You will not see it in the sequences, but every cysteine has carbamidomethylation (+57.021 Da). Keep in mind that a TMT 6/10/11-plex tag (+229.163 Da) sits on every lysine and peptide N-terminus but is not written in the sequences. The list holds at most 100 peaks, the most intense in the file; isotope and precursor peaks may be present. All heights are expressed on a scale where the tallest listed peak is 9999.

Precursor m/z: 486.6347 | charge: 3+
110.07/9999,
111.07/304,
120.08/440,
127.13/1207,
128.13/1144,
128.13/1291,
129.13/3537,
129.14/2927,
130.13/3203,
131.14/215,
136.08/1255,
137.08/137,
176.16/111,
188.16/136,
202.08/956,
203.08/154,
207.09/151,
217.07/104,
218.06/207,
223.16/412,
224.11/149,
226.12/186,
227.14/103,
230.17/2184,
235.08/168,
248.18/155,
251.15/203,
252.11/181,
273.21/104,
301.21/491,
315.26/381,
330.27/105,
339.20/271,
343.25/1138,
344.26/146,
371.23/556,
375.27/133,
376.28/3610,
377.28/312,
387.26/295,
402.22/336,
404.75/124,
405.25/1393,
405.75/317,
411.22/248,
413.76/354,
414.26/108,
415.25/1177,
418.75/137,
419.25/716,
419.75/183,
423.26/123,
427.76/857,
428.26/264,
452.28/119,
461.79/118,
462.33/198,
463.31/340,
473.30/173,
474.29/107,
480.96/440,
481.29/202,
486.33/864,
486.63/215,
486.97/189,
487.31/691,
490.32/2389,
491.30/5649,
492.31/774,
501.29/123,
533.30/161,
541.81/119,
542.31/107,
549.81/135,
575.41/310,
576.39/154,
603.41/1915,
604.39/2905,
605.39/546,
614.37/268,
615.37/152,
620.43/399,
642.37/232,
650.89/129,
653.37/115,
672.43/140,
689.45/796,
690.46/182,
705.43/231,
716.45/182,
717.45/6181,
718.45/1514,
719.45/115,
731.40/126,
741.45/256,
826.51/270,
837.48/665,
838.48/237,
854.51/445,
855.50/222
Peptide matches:
#1 LFLNHIDK | 99%
Share of listed intensity explained: 82% | Backbone bonds with an ion: 7 of 7 | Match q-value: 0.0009 | Protein match: Ribosomal RNA large subunit methyltransferase H (rlmH, A0A1Z3VYM8) | Position in protein: 59-66 | Order taken from the database: none
Identified fragments: 110.07 imm(H), 717.45 b4, 491.30 y2, 376.28 y1, 129.13 tag reporter, 130.13 tag reporter, 129.14 tag reporter, 604.39 y3, 490.32 b2, 230.17 whole tag, 603.41 b3, 718.45 b4 13C, 128.13 tag reporter, 127.13 tag reporter, 128.13 tag reporter, 343.25 b1, 427.76 b5^2, 689.45 a4, 492.31 y2 13C, 419.25 b5-NH3^2, 837.48 b5-NH3, 371.23 y4^2, 605.39 y3 13C, 854.51 b5, 120.08 imm(F), 480.96 precursor-NH3^3, 223.16 internal HI-CO, 315.26 a1, 377.28 y1 13C, 575.41 a3, 111.07 imm(H) 13C, 826.51 a5, 428.26 b5^2 13C, 741.45 y4, 838.48 b5-NH3 13C, 486.63 precursor^3, 131.14 tag reporter, 251.15 internal HI, 481.29 precursor-NH3^3 13C, 462.33 a2, 486.97 precursor^3 13C, 419.75 b5-NH3^2 13C, 690.46 a4 13C, 252.11 internal NH, 473.30 y2-H2O, 533.30 b7-NH3^2, 224.11 internal NH-CO, 344.26 b1 13C, 418.75 b5-H2O^2, 549.81 y7-NH3^2, 541.81 b7^2, 719.45 b4 13C2, 542.31 b7^2 13C

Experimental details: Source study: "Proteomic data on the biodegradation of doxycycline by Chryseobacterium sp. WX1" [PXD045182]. The sample was taken from Chryseobacterium sp. P567. Recorded for this sample: strain: WX1; material: cells; time: 24 h; medium: doxycycline degradation medium. Protease for the digest: trypsin. Instrument: Orbitrap Exploris 480 (fragmentation by HCD).